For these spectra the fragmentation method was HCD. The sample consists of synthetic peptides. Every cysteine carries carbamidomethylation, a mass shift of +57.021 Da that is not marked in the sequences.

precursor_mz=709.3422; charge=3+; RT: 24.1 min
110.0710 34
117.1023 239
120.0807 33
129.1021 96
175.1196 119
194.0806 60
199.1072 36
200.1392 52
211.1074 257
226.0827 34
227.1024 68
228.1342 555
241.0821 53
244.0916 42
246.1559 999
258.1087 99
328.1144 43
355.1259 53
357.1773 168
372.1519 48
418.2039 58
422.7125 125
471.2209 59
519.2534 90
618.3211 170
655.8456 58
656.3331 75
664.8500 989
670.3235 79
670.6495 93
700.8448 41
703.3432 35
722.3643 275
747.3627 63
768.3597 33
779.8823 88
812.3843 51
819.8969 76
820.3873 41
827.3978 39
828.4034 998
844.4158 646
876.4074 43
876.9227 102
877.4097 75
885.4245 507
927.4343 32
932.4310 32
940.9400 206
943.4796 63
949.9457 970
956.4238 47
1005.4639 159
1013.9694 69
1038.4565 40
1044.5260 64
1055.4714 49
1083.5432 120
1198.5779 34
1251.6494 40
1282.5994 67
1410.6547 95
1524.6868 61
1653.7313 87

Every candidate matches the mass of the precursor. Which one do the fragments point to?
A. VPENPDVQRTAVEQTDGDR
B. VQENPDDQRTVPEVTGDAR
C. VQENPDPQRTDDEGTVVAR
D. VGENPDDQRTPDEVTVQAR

Best fit: B

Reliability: firm, 99%
Assignments: 175.1196 is y(1); 199.1072 is internal PE-CO; 200.1392 is a(2); 211.1074 is b(2)-NH3; 226.0827 is internal EN-H2O; 227.1024 is internal PE; 228.1342 is b(2); 244.0916 is internal EN; 246.1559 is y(2); 258.1087 is internal QE; 328.1144 is internal PDD; 357.1773 is b(3); 372.1519 is internal QEN; 418.2039 is y(4); 422.7125 is y(8)++; 471.2209 is b(4); 519.2534 is y(5); 618.3211 is y(6); 655.8456 is y(12)-H2O++; 656.3331 is y(12)-NH3++; 664.8500 is y(12)++; 703.3432 is p-H2O+++; 722.3643 is y(13)++; 747.3627 is y(7); 779.8823 is y(14)++; 819.8969 is y(15)-NH3++; 827.3978 is y(8)-NH3; 828.4034 is y(15)++; 844.4158 is y(8); 885.4245 is y(16)++; 932.4310 is b(17)-NH3++; 940.9400 is b(17)++; 943.4796 is y(9); 949.9457 is y(17)++; 1005.4639 is y(18)-NH3++; 1013.9694 is y(18)++; 1044.5260 is y(10); 1282.5994 is b(11)